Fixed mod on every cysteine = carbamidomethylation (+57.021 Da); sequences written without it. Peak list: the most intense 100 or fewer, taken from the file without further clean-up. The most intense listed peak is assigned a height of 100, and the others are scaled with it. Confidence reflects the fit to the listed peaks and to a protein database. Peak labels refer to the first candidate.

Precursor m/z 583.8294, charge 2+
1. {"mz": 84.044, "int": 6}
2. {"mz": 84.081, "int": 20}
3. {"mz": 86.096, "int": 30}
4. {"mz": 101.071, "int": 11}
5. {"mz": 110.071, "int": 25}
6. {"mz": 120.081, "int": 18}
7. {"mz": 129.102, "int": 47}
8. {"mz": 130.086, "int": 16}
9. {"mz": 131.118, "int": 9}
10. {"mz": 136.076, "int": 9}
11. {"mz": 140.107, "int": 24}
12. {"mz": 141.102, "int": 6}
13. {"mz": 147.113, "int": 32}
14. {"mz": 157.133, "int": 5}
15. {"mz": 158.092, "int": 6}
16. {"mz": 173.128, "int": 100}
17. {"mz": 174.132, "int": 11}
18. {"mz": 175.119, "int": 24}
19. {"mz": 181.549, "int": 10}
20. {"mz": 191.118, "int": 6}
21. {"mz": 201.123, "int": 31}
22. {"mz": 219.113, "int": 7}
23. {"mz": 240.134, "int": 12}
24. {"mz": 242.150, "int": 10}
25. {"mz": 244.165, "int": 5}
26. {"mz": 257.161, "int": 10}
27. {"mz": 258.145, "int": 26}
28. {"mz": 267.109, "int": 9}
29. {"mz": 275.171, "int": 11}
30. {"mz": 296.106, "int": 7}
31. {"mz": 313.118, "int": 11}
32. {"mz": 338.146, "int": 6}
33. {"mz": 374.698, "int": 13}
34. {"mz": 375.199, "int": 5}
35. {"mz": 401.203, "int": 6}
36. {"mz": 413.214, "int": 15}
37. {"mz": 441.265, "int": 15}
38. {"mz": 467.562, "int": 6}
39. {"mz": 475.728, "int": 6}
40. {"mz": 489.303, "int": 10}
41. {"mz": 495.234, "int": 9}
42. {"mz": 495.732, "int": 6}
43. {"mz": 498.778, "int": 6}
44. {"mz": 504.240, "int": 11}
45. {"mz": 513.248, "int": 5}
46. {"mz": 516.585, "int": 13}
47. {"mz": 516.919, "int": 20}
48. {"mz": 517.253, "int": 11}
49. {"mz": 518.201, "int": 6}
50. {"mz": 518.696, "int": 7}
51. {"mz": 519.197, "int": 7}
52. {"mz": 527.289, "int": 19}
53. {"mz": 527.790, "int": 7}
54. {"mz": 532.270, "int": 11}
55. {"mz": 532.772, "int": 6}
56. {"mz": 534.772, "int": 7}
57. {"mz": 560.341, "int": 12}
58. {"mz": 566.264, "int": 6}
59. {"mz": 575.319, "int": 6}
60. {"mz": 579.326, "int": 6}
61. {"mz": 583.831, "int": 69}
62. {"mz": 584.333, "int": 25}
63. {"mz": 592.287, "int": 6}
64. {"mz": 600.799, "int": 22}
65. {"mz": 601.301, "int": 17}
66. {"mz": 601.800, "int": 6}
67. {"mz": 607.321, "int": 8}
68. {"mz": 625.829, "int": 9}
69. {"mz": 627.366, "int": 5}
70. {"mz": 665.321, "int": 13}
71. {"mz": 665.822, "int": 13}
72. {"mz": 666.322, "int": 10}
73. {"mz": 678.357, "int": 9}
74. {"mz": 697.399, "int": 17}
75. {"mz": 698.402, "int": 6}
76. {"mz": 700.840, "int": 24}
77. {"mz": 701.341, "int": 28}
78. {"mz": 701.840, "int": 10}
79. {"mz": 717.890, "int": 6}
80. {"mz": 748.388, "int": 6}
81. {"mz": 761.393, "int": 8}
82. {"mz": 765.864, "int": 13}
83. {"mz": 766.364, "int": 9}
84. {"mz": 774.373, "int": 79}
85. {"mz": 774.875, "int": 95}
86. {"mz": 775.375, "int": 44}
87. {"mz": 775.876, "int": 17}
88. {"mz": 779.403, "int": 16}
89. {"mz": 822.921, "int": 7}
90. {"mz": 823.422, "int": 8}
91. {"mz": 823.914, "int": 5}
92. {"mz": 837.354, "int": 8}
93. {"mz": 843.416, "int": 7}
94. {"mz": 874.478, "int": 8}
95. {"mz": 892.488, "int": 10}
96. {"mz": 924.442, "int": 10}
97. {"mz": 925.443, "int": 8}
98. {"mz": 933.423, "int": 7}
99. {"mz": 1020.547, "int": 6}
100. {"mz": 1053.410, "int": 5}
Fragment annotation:
* 147.113 = y(1) +K
* 275.171 = y(2) +Q
* 489.303 = y(4) +TL
* 560.341 = y(5) +A
* 697.399 = y(6) +H
* 441.265 = y(7)++ +K(+56.03)
* 498.778 = y(8)++ +D
* 527.289 = y(9)++ +G
* 607.321 = b(5)
* 678.357 = b(6) +A
* 779.403 = b(7) +T
* 892.488 = b(8) +L
* 1020.547 = b(9) +Q
* 129.102 = y(1)-H2O
* 130.086 = y(1)-NH3
* 257.161 = y(2)-H2O
* 761.393 = b(7)-H2O
* 874.478 = b(8)-H2O
* 258.145 = a(3)
* 579.326 = a(5)
* 575.319 = parent-NH3++
* 583.831 = parent++
* 84.044 = immonium Q-NH3
* 84.081 = immonium K-NH3
* 86.096 = immonium L/I
* 101.071 = immonium Q
* 110.071 = immonium H
* 527.790 = y(9)++ iso1
* 584.333 = parent++ iso1
* 698.402 = y(6) iso1
Proposed sequence: LGDK(+56.03)HATLQK
Match probability: 0.90
Formula: C51H87N15O16; Monoisotopic mass: 1165.6455 Da; Bonds covered: 9 of 9; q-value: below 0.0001; Source protein: Transcription intermediary factor 1-beta (TRIM28, Q13263); Protein positions: 263-272; Protein's organism: Homo sapiens

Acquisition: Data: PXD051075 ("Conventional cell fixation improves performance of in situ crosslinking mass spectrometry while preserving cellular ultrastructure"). The study's record names Escherichia coli and Homo sapiens. Recorded for this sample: strain: A549; material: cells; treatment: no fixation; dose: 1 mM labeling reagent; time: 30 min labeling; medium: Ham's F-12K with 10% FBS. Proteins were digested with trypsin. Instrument = Orbitrap Eclipse; fragmentation = HCD.